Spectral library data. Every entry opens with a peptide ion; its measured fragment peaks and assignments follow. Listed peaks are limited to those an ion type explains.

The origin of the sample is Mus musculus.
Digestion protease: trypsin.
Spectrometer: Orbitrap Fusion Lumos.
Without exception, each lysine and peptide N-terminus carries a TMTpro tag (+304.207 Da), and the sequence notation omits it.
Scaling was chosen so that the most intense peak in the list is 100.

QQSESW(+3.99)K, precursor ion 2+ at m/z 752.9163
- (305.214,55) = tag ion
- (405.277,30) = a1
- (433.272,65) = b1
- (451.319,100) = y1
- (624.366,30) = y2-NH3
- (641.393,51) = y2
- (728.425,58) = y3
- (749.412,16) = a4
- (777.404,40) = b4
- (846.423,10) = b5-H2O
- (1036.502,11) = b6-H2O
- (1054.510,41) = b6
Posterior probability: 90%

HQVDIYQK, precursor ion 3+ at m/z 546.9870
- (136.076,8) = Imm-Y
- (292.129,1) = int(YQ)
- (305.214,5) = tag ion
- (343.161,2) = int(QVD)
- (383.710,1) = b4-H2O++
- (414.278,9) = a1
- (442.273,35) = b1
- (451.320,26) = y1
- (542.337,8) = a2
- (561.367,6) = y2-H2O
- (562.352,11) = y2-NH3
- (570.332,43) = b2
- (579.378,20) = y2
- (641.405,7) = a3
- (669.400,10) = b3
- (725.415,2) = y3-NH3
- (742.442,18) = y3
- (767.401,10) = b4-NH3
- (784.427,100) = b4
- (855.526,3) = y4
- (869.516,7) = a5
- (897.512,7) = b5
- (970.552,5) = y5
- (1060.575,1) = b6
Posterior probability: 99%

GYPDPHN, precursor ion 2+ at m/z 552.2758
- (110.071,24) = Imm-H
- (207.124,14) = int(PH-CO)
- (213.087,4) = int(PD)
- (235.119,77) = int(PH)
- (252.109,5) = y2-H2O
- (270.119,33) = y2
- (305.214,5) = tag ion
- (349.161,8) = y3-H2O
- (362.236,13) = b1
- (367.172,46) = y3
- (486.250,1) = b6++
- (497.304,10) = a2
- (525.298,36) = b2
- (579.252,3) = y5
- (622.348,2) = b3
- (737.377,100) = b4
- (834.428,5) = b5
- (953.480,2) = b6-H2O
Posterior probability: 98%